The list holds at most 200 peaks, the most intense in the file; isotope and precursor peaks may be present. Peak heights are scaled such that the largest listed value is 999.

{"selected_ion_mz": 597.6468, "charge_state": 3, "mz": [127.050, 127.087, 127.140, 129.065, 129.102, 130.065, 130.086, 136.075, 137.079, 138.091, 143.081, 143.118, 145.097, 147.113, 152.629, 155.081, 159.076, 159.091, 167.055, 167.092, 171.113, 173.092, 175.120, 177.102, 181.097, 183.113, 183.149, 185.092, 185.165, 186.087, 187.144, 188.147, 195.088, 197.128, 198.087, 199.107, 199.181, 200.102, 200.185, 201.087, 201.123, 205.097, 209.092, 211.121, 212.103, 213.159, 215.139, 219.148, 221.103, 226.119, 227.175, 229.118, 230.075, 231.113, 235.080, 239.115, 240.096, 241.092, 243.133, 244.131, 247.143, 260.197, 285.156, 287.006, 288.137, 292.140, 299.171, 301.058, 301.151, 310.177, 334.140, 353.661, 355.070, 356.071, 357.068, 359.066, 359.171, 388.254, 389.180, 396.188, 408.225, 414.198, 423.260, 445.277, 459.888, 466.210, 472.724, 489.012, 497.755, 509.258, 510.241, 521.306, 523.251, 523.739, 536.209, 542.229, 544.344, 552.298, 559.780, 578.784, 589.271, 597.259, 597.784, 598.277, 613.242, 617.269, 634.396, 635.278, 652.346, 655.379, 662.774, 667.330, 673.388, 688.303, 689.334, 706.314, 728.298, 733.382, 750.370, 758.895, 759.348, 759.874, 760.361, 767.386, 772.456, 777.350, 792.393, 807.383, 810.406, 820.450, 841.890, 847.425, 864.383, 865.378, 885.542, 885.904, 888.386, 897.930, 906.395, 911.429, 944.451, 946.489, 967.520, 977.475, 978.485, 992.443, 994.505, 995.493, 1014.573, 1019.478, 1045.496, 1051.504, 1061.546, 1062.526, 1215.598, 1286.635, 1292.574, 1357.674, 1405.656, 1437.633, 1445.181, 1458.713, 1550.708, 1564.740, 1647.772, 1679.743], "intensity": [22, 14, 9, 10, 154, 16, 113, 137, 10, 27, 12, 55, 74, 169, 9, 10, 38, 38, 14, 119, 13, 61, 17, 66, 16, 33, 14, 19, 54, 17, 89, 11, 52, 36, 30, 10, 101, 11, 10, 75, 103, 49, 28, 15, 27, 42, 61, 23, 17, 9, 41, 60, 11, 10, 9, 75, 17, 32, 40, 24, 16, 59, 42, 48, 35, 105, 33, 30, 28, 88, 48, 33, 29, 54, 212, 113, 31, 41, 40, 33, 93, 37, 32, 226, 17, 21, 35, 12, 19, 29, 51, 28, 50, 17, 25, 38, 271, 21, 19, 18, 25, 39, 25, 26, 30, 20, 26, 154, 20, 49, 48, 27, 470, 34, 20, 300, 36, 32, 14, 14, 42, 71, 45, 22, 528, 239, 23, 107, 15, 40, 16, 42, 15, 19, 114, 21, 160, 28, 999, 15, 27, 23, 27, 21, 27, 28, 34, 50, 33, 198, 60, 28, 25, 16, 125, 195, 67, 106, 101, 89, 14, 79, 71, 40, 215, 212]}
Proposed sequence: H[Carbamidomethyl]PEDVAAEIVEVGGAIK - likely or [Carbamidomethyl]-HPEDVAAEIVEVGGAIK - long shot
Taxon: Flavobacterium johnsoniae | Neutral mass: 1789.919 Da
Identified fragments, taking the likeliest candidate:
129.065	GA internal
129.102	y1-H2O
130.086	y1-NH3
143.081	AA internal
143.118	VA-CO internal
147.113	y1
167.092	a1
171.113	VA internal
173.092	AE-CO internal
185.165	IV-CO internal
186.087	GGA internal
201.087	AE internal
201.123	VE-CO internal
213.159	IV internal
215.139	EI-CO internal
229.118	VE internal
243.133	EI internal
260.197	y2
285.156	VGGA internal
292.140	b2
299.171	GGAI internal
353.661	b6++
388.254	y4
389.180	b7++
445.277	y5
510.241	b9++
536.209	b4
544.344	y6
559.780	b10++
617.269	b5-H2O
635.278	b5
655.379	y7-H2O
673.388	y7
688.303	b6-H2O
706.314	b6
759.348	b7-H2O
772.456	y8
777.350	b7
885.542	y9
888.386	b8-H2O
906.395	b8
1014.573	y10
1019.478	b9

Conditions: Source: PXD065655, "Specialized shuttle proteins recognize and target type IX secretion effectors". Derived from Flavobacterium johnsoniae. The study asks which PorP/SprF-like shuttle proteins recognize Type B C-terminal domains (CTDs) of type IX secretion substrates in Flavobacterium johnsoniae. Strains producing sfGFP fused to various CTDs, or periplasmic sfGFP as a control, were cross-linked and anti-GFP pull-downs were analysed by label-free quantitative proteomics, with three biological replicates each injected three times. The sample: strain: CJ1827 (streptomycin-resistant derivative of ATCC 17061); material: cell lysate; medium: Casitone Yeast Extract (CYE); extract: anti-GFP co-immunoprecipitation after DSSO cross-linking. The peptides result from digestion with trypsin. The mass spectrometer used for acquisition was Q Exactive Plus. Processing: isotope clusters collapsed and converted to charge 1; other peaks left as measured.